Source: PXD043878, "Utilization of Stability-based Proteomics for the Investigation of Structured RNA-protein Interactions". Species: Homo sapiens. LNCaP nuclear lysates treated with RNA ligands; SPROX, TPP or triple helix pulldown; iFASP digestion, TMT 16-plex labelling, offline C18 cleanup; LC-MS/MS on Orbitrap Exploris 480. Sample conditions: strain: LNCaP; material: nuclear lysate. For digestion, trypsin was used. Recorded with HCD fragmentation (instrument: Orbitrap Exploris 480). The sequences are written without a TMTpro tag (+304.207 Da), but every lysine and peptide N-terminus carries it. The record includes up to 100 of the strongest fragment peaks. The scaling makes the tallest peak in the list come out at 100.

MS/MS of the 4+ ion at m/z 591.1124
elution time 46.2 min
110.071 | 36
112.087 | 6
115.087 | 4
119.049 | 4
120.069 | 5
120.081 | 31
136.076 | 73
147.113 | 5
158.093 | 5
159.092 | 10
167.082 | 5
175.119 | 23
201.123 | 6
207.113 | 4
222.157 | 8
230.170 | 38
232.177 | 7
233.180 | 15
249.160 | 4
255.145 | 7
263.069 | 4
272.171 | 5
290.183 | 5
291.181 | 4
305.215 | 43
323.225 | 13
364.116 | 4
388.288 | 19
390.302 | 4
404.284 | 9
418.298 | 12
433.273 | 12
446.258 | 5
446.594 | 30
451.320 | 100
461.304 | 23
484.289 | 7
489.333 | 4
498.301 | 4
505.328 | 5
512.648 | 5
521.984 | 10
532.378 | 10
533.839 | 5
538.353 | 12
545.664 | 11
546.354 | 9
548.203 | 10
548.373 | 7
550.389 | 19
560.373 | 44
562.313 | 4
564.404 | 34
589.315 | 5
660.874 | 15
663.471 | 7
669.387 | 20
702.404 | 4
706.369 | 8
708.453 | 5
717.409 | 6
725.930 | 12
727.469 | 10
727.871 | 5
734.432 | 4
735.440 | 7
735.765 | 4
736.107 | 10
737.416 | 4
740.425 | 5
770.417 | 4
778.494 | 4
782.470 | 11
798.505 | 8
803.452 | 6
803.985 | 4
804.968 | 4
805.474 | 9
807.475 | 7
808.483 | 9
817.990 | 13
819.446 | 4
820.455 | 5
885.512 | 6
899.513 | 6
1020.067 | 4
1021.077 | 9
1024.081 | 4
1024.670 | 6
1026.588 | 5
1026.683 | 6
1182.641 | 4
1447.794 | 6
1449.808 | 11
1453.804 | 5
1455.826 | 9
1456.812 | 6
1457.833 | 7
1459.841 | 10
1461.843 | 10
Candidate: KEERADLIAYLK
Estimated confidence: 0.99
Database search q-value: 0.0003 | Protein match: Cytochrome c (CYCS, P99999) | Protein positions: 89-100 | Organism: Homo sapiens | Measured neutral mass: 2360.420 Da | Residues whose order the peaks leave open: K1-E3, R4-D6
Matched peaks: 112.087 immonium R-17 | 136.076 immonium Y | 305.215 tag ion | 446.594 b6^3 | 451.320 y1 | 484.289 b7^3 | 498.301 b3^2 | 521.984 b8^3 | 545.664 b9^3 | 564.404 y2 | 660.874 b6-17^2 | 669.387 b6^2 | 717.409 b7-17^2 | 725.930 b7^2 | 727.469 y3 | 782.470 b8^2 | 798.505 y4 | 817.990 b9^2 | 1024.670 y6